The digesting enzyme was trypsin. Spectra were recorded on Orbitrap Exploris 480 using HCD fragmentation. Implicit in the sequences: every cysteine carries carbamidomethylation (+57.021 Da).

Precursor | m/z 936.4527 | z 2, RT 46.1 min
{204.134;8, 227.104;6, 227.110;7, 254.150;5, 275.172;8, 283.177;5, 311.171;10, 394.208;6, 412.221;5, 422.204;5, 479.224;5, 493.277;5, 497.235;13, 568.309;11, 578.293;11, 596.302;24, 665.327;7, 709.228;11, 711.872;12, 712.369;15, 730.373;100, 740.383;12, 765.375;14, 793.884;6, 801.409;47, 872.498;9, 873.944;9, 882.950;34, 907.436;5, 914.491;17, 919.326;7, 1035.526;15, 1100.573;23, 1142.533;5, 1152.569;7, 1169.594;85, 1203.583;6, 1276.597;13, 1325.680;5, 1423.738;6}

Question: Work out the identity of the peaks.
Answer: 204.134 [y2] | 275.172 [y3] | 730.373 [y7] | 801.409 [y8] | 914.491 [y9] | 1276.597 [y11] | 765.375 [y14++] | 793.884 [y15++] | 497.235 [b6] | 596.302 [b7] | 1142.533 [b11] | 422.204 [b5-H2O] | 479.224 [b6-H2O] | 578.293 [b7-H2O] | 568.309 [a7] | 227.104 [int PE] | 254.150 [int PGV] | 311.171 [int GPGV]

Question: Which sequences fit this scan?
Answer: VGEGPGVCW(+15.99)LAPEQTAGK
Probability correct: 0.90

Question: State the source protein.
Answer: Aminopeptidase B (RNPEP, Q9H4A4), residues 144 to 161.

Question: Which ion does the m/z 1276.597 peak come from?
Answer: m/z 1276.597 corresponds to y11, i.e. the last 11 residues (CWLAPEQTAGK), charge 1+.